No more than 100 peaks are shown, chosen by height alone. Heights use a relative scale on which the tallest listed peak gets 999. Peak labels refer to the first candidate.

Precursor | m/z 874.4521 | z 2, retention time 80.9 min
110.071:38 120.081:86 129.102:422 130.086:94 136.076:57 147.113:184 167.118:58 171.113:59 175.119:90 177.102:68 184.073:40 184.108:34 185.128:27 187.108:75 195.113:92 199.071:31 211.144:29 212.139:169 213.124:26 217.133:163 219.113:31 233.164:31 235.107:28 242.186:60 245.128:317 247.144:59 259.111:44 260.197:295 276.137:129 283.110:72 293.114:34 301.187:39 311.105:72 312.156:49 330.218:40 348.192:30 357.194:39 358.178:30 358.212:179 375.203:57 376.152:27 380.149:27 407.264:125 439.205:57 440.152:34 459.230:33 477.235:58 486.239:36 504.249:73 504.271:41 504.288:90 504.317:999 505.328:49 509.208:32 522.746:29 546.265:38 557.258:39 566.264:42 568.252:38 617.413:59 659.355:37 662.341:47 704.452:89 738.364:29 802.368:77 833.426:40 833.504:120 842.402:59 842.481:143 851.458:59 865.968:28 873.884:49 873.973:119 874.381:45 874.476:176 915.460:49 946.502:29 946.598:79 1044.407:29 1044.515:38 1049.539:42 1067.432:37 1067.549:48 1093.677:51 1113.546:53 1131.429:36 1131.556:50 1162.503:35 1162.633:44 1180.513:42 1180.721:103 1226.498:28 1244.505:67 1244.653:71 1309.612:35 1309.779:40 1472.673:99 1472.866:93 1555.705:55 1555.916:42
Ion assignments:
504.317: y4
129.102: y1-18
260.197: y2
147.113: y1
358.212: internal LPF
212.139: b2-64
276.137: b2
407.264: y3
130.086: y1-17
120.081: imm. F
504.249: b4-64
242.186: y2-18
617.413: y5
477.235: internal ESFI
375.203: b3-64
136.076: imm. Y
439.205: b3
1162.633: y10-18
259.111: b2-17
566.264: b9^2
557.258: b9-18^2
568.252: b4
440.152: internal M(ox)YE
348.192: internal SFI
522.746: b8^2
380.149: internal YES
Best match: KM(ox)YESFIESLPFLK [almost certain, 99%]
Calculated monoisotopic mass: 1746.8902 Da
Precursor error: -0.3 ppm
From protein: cAMP-dependent protein kinase type II-beta regulatory subunit (PRKAR2B, P31323)
Species: Homo sapiens
Measured neutral mass: 1746.890 Da

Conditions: The sample originates from Homo sapiens. The sample: clinical group: histologically normal; time: adult; material: frontal cortex; extract: basic reversed-phase peptide fractionation; method: basic reversed-phase fractionation, LTQ Orbitrap Elite; fraction: 22. The peptides result from digestion with trypsin. Method used for fragmentation: HCD.